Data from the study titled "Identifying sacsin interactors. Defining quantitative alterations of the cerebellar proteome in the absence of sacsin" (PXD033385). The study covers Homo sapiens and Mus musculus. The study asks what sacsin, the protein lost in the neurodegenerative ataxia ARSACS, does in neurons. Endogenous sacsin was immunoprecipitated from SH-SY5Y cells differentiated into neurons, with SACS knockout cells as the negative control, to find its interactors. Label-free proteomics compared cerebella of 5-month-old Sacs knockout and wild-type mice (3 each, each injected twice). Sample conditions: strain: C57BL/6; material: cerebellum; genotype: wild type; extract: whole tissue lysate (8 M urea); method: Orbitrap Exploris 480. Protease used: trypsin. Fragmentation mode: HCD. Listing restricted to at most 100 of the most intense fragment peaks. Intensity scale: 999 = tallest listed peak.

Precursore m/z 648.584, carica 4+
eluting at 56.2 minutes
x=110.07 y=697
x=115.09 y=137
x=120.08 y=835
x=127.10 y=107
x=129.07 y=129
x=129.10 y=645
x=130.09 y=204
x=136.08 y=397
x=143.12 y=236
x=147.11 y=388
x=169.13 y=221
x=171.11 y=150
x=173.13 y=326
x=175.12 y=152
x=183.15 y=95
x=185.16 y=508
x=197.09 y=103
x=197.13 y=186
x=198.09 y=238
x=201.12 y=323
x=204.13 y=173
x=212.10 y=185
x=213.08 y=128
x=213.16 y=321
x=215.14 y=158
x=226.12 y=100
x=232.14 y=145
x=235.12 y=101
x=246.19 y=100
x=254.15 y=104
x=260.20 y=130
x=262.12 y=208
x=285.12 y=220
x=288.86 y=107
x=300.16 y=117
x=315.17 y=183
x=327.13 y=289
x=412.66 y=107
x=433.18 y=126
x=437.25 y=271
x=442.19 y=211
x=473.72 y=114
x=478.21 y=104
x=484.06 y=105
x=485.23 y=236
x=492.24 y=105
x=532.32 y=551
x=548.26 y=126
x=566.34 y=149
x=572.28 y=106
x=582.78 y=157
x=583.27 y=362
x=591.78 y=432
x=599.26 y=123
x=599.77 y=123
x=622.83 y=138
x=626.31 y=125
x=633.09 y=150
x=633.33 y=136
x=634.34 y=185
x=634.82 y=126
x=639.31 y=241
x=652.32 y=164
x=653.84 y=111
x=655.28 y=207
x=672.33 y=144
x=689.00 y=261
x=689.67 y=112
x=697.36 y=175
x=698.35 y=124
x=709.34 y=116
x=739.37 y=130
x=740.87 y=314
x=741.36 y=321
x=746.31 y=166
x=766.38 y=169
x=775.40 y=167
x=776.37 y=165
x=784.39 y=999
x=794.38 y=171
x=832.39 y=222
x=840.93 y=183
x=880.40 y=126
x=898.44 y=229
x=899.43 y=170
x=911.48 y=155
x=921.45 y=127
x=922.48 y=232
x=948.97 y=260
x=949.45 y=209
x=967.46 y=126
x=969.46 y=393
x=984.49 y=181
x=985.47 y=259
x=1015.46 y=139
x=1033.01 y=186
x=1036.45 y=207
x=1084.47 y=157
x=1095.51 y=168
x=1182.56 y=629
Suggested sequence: VLGIGSPASELSSSSINAHHDPFLR
Estimated probability: 0.90
PTMs: none | Chemical formula: C113H179N33O37 | Calculated mass: 2590.3140 Da | Bonds covered: 11 of 24 | Measured neutral mass: 2590.307 Da
Ion assignments: 175.12 y1; 532.32 y4; 653.84 y11²⁺; 697.36 y12²⁺; 740.87 y13²⁺; 784.39 y14²⁺; 840.93 y15²⁺; 948.97 y17²⁺; 984.49 y18²⁺; 1033.01 y19²⁺; 689.00 y19³⁺; 213.16 b2; 911.48 b10; 315.17 y5-H2O²⁺; 185.16 a2; 110.07 imm(H); 120.08 imm(F); 741.36 y13²⁺ 13C